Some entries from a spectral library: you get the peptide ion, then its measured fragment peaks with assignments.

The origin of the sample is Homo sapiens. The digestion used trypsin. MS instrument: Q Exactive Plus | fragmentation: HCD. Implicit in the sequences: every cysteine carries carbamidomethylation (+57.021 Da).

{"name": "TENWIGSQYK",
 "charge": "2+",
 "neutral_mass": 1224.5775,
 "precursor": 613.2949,
 "data": [[101.071, 26.0, "Q immonium"], [102.055, 13.9, "E immonium"], [104.053, 11.8], [110.071, 79.3], [120.081, 60.2], [127.086, 19.5], [129.102, 39.4, "y1-18"], [130.086, 15.7, "y1-17"], [136.075, 43.5, "Y immonium"], [140.071, 20.1], [147.113, 26.1, "y1"], [155.081, 19.4], [157.133, 22.3], [159.091, 18.5, "W immonium"], [171.112, 21.2], [173.092, 15.5], [173.128, 15.4], [175.119, 39.8], [185.091, 26.3], [185.128, 12.8], [187.107, 11.6], [201.123, 18.0], [203.102, 84.8, "a2"], [207.113, 19.9], [213.087, 11.9, "b2-18"], [231.097, 60.3, "b2"], [235.107, 18.1], [244.092, 14.6], [246.155, 27.9], [261.158, 11.2], [262.150, 67.7], [301.130, 20.9], [310.175, 27.4, "y2"], [319.122, 10.4], [345.140, 35.2, "b3"], [349.150, 11.0], [367.161, 11.4], [401.214, 26.8], [430.198, 24.5], [492.241, 42.5], [503.222, 22.2, "a4"], [520.756, 21.2], [530.257, 12.7], [531.224, 13.5, "b4"], [535.243, 18.7], [547.279, 15.1], [582.288, 100.0, "y5"], [603.794, 13.2], [643.335, 15.2], [694.353, 33.9], [695.369, 58.3, "y6"], [721.328, 25.6], [722.325, 32.2], [772.378, 12.2], [823.402, 19.3], [829.401, 14.7], [859.380, 12.4], [878.432, 12.7], [881.454, 22.4, "y7"], [886.423, 33.2], [924.432, 15.3], [995.491, 32.5, "y8"], [1040.490, 12.5], [1111.427, 17.9]]}
Reliability: 99%